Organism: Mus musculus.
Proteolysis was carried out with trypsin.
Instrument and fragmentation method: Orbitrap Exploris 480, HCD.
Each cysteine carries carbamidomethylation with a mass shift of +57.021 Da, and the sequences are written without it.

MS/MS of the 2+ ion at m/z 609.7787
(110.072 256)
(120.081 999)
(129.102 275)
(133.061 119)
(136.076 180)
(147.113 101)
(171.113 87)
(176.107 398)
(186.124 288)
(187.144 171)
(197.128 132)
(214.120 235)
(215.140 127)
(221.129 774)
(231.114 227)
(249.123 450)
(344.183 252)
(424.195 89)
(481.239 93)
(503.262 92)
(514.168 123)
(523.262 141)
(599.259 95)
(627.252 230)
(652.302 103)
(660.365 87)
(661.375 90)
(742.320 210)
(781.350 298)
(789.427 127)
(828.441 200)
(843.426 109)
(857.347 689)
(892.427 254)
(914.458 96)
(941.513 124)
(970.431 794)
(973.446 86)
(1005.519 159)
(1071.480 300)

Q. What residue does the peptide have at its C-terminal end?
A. Glutamate, i.e. E.

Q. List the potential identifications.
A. FTLDCTHPVE, near certain

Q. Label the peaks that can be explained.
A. imm(F) 120.081 | y(8)+ 970.431 | a(2)+ 221.129 | y(7)+ 857.347 | b(2)+ 249.123 | imm(H) 110.072 | y(3)+ 344.183 | b(2)-H2O+ 231.114 | y(6)+ 742.320 | internal TL-CO 187.144 | internal PV 197.128 | internal TL 215.140 | y(4)+ 481.239

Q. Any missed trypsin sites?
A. Missed sites: 0.